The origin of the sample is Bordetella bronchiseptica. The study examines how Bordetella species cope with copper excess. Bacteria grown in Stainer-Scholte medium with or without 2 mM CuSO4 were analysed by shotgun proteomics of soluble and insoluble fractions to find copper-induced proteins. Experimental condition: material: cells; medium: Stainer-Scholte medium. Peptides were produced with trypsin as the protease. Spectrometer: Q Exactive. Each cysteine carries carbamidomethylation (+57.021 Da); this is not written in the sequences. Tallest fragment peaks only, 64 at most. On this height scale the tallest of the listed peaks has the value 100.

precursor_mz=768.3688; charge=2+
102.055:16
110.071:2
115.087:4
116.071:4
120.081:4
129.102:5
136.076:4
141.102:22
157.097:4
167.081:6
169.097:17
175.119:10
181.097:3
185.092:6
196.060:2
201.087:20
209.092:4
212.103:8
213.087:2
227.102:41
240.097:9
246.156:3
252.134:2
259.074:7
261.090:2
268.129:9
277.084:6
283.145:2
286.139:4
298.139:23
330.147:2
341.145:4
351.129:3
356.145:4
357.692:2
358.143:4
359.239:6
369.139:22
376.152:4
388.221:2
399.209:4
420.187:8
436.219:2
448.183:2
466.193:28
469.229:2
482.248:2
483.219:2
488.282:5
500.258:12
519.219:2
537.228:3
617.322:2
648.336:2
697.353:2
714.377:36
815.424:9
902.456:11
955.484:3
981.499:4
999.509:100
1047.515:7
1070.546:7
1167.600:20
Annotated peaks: y1 +R 175.119 | y2 +A 246.156 | y3 +L 359.239 | y4 +E 488.282 | y5 +E 617.322 | y6 +P 714.377 | y7 +T 815.424 | y8 +S 902.456 | y9 +P 999.509 | y9++ 500.258 | y10 +A 1070.546 | y11 +P 1167.600 | b3 +[Gln->pyro-Glu]-QGA 240.097 | b4 +E 369.139 | b5 +P 466.193 | b6 +A 537.228 | y6-NH3 697.353 | y7-H2O++ 399.209 | y9-H2O 981.499 | b4-H2O 351.129 | b5-H2O 448.183 | b6-H2O 519.219 | a3 212.103 | a4 341.145 | internal-PA-CO 141.102 | internal-PS-CO 157.097 | internal-PS-H2O 167.081 | internal-PA 169.097 | internal-PS 185.092 | internal-AE 201.087 | internal-EP-H2O 209.092 | internal-EP 227.102 | internal-PST-H2O 268.129 | internal-PST 286.139 | internal-AEP 298.139 | internal-PEE 356.145 | internal-PEEL 469.229 | imm E 102.055
Possible identities: {"[Gln->pyro-Glu]-QGAEPAPSTPEELAR": "very strong, 99%"}
Modified residues: cyclisation to pyroglutamate on the N-terminus
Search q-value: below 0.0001
Protein match: Tripartite tricarboxylate transporter family receptor (L490_0923, A0ABR4RGP8)
Protein positions: 294-308
Protein's organism: Bordetella bronchiseptica
Order not shown by the fragments: Q1-A3